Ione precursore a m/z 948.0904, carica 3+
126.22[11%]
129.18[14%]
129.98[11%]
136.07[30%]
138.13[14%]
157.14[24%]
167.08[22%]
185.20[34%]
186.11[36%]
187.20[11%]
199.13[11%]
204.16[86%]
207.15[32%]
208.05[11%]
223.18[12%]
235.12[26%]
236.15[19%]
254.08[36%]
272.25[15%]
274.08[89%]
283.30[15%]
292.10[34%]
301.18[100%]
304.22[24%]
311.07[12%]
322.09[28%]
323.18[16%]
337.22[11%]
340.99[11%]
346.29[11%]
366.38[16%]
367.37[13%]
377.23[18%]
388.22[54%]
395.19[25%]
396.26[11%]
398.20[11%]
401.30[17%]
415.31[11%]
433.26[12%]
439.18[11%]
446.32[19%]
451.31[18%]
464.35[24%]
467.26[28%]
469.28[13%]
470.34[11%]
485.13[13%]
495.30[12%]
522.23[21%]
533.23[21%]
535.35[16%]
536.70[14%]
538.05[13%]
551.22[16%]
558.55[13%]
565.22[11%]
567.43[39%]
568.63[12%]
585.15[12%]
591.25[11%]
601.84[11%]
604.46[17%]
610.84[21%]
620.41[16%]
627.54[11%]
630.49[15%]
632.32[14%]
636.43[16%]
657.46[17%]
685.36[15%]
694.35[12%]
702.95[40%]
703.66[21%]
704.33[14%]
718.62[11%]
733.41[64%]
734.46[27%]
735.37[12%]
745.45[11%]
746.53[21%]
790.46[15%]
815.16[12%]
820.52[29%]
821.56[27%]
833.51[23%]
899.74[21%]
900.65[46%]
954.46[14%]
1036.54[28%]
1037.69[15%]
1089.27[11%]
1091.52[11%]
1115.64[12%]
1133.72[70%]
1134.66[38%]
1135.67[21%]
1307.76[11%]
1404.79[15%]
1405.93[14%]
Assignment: AYSYFASSS[+79.9663]PPLSPSSPSESPTFSPGK
Chance of being right: 0.85
Other possibilities: AYSYFASS[+79.9663]SPPLSPSSPSESPTFSPGK (confidence 0.05); AYSYFASSSPPLS[+79.9663]PSSPSESPTFSPGK (confidence 0.05)
Positional isomers that this scan does not fully resolve.
Chemical formula: C125H181N28O46P; Monoisotopic mass: 2841.2422 Da; Mass error: +2.5 ppm; Intensity explained: 42%; Cleavages seen: 16 of 26; Protein: Protein bassoon (BSN, Q9UPA5); Position in protein: 1469-1495
Annotation (best match): [(136.07, "Imm-Y"), (186.11, "y2-H2O"), (204.16, "y2"), (207.15, "a2"), (235.12, "b2"), (301.18, "y3"), (322.09, "b3"), (388.22, "y4"), (467.26, "b4-H2O"), (485.13, "b4"), (535.35, "y5"), (567.43, "y11^2"), (632.32, "b5"), (636.43, "y6"), (685.36, "b6-H2O"), (702.95, "y14^2"), (733.41, "y7"), (734.46, "y7 13C"), (746.53, "y15^2"), (820.52, "y8"), (1036.54, "y10"), (1037.69, "y10 13C"), (1133.72, "y11"), (1134.66, "y11 13C"), (1307.76, "y13"), (1404.79, "y14"), (1405.93, "y14 13C")]

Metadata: Sample source (organism): Homo sapiens. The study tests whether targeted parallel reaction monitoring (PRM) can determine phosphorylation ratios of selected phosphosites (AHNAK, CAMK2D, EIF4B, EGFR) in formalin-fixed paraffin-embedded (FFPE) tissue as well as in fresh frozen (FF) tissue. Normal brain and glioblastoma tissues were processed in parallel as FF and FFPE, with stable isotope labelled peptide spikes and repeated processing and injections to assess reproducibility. The sample: material: fresh frozen brain tissue; clinical group: normal brain. These spectra were measured on Orbitrap Fusion Lumos. MS2 resolution: low (0.5 m/z tolerance).